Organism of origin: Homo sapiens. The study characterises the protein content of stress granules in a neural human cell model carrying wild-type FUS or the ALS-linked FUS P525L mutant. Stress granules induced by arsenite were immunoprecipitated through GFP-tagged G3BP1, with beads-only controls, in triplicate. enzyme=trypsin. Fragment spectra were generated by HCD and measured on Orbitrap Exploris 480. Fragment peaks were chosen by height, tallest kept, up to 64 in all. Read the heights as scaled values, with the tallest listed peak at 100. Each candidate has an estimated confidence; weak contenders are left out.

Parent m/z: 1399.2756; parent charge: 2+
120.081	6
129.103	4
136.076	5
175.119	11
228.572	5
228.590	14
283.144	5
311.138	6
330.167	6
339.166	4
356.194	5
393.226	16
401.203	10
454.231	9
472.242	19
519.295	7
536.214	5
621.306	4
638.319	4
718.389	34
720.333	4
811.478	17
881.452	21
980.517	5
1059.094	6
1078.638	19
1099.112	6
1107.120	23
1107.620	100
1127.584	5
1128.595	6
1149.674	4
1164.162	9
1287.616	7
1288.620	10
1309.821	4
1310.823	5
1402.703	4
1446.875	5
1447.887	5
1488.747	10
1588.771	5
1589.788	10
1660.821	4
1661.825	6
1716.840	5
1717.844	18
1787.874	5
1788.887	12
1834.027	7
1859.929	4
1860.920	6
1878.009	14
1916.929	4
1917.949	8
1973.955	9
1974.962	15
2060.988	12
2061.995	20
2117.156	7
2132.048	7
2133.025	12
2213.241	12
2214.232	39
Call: SELAALPPSVQEEHGQLLALLAELLR, 90%
Elemental formula: C125H209N33O39
Monoisotopic mass: 2796.5385 Da
Mass error: -0.7 ppm
Stretches of unproven order: S1-L3, P7-E13, G15-L21, A22-L25
Fragment matches:
- 175.119: y1
- 1309.821: y12
- 1446.875: y13
- 2213.241: y20
- 1107.120: y20^2
- 330.167: b3
- 401.203: b4
- 472.242: b5
- 1488.747: b14
- 1099.112: b21^2
- 454.231: b5-18
- 1310.823: y12 isotope
- 1447.887: y13 isotope
Likely also present: YFAGNLASGGAAGATSLC[Carbamidomethyl]FVYPLDFAR [z=2] - b2 311.138, y3 393.226, y6 718.389, y7 881.452, y8 980.517, y9 1127.584, y10 1287.616, y15 1716.840, y16 1787.874